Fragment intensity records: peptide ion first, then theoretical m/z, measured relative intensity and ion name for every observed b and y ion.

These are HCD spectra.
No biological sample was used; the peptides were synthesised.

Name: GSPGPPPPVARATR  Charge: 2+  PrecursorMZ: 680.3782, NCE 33
- 175.12:11 = y1
- 299.14:7 = b4
- 434.26:3 = y8^2
- 482.79:9 = y9^2
- 531.31:39 = y10^2
- 559.83:6 = y11^2
- 608.35:100 = y12^2
- 651.87:7 = y13^2
- 867.52:11 = y8
- 964.57:16 = y9
- 1061.62:4 = y10
- 1118.64:5 = y11
- 1185.64:6 = b13

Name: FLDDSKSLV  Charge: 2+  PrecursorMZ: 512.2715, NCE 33
- 118.09:30 = y1
- 231.17:8 = y2
- 261.16:65 = b2
- 318.20:3 = y3
- 376.19:13 = b3
- 397.19:1 = b7^2
- 438.74:2 = y8^2
- 446.30:27 = y4
- 491.21:5 = b4
- 533.33:45 = y5
- 578.25:4 = b5
- 648.36:26 = y6
- 706.34:4 = b6
- 763.38:100 = y7
- 793.37:14 = b7
- 876.47:22 = y8
- 906.46:4 = b8

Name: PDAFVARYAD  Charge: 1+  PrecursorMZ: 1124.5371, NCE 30
- 284.12:7 = b3
- 431.19:11 = b4
- 530.26:7 = b5
- 601.30:4 = b6
- 757.40:10 = b7
- 912.46:100 = y8
- 991.50:15 = b9

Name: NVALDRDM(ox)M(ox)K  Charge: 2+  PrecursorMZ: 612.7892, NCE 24
- 147.11:11 = y1
- 214.12:79 = b2
- 285.16:51 = b3
- 294.15:14 = y2
- 398.24:6 = b4
- 441.18:45 = y3
- 470.71:11 = y7^2
- 506.23:80 = y8^2
- 513.27:26 = b5
- 539.74:4 = b9^2
- 555.77:22 = y9^2
- 712.31:48 = y5
- 784.39:63 = b7
- 827.34:29 = y6
- 931.43:13 = b8
- 940.42:42 = y7
- 1011.46:100 = y8
- 1078.47:17 = b9

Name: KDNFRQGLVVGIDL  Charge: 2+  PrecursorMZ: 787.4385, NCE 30
- 132.10:10 = y1
- 244.13:11 = b2
- 247.13:47 = y2
- 360.21:5 = y3
- 417.23:6 = y4
- 480.26:28 = b8^2
- 516.30:31 = y5
- 529.79:65 = b9^2
- 579.32:64 = b10^2
- 607.84:88 = b11^2
- 661.34:10 = b5
- 664.38:60 = b12^2
- 721.89:100 = b13^2
- 789.40:4 = b6
- 846.42:4 = b7
- 959.51:18 = b8
- 1058.57:53 = b9
- 1157.64:30 = b10
- 1214.66:23 = b11
- 1327.75:6 = b12
- 1330.75:5 = y12
- 1445.77:6 = y13

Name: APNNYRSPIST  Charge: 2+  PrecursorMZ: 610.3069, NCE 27
- 120.07:13 = y1
- 169.10:13 = b2
- 207.10:53 = y2
- 283.14:4 = b3
- 320.18:1 = y3
- 358.68:1 = b6^2
- 397.18:8 = b4
- 402.19:4 = b7^2
- 417.23:9 = y4
- 450.72:23 = b8^2
- 469.24:1 = y8^2
- 504.27:7 = y5
- 507.26:68 = b9^2
- 526.26:2 = y9^2
- 550.78:44 = b10^2
- 560.25:4 = b5
- 574.79:100 = y10^2
- 660.37:13 = y6
- 716.35:8 = b6
- 803.38:12 = b7
- 823.43:14 = y7
- 900.43:1 = b8
- 937.47:14 = y8
- 1013.52:41 = b9
- 1051.52:27 = y9
- 1100.55:6 = b10
- 1148.57:2 = y10

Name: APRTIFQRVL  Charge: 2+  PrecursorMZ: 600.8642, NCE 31
- 485.78:100 = b8^2
- 516.82:22 = y8^2
- 539.33:15 = b5
- 565.35:18 = y9^2
- 662.40:18 = y5
- 686.40:17 = b6
- 775.48:13 = y6
- 814.46:18 = b7
- 876.53:52 = y7